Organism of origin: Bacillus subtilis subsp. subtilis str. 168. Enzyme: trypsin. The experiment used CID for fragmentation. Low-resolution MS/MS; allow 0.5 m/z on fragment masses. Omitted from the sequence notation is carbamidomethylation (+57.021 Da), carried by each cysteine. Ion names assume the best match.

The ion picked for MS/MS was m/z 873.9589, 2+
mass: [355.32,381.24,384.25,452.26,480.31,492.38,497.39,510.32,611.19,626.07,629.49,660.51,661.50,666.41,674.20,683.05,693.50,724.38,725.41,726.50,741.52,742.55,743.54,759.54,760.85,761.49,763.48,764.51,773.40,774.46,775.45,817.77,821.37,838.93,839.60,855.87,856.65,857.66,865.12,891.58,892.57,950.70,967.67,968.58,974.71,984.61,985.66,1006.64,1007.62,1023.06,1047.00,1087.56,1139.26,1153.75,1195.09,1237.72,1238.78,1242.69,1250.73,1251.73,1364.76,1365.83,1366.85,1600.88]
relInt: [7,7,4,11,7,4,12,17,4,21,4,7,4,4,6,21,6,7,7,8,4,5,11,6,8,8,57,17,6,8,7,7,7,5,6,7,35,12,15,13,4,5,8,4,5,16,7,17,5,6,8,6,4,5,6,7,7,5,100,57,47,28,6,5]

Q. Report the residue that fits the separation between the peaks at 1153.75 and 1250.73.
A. Gap: 96.98 | Match: proline (P) | Residue mass: 97.05

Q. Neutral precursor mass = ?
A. 1745.903 Da; that is (m/z − 1.00728) times 2.

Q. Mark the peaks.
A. 381.24 (y3); 510.32 (y4); 666.41 (y6); 763.48 (y7); 891.58 (y8); 1006.64 (y9); 1153.75 (y10); 1250.73 (y11); 626.07 (y11++); 1364.76 (y12); 683.05 (y12++); 760.85 (y14++); 497.39 (b5); 741.52 (b7); 856.65 (b8); 984.61 (b9); 1237.72 (b12); 1366.85 (b13); 1600.88 (b15); 492.38 (y4-H2O); 480.31 (b5-NH3); 839.60 (b8-NH3); 967.67 (b9-NH3); 355.32 (a4); 865.12 (prec-H2O++); 764.51 (y7 M+1); 857.66 (b8 M+1); 892.57 (y8 M+1); 968.58 (b9-NH3 M+1); 985.66 (b9 M+1); 1007.62 (y9 M+1); 1251.73 (y11 M+1); 1365.83 (y12 M+1)

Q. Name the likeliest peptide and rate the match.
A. LLGVNPFDQPGVEAYK (confidence 99%)

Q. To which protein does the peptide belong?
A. Glucose-6-phosphate isomerase (pgi, P80860), residues 410 to 425.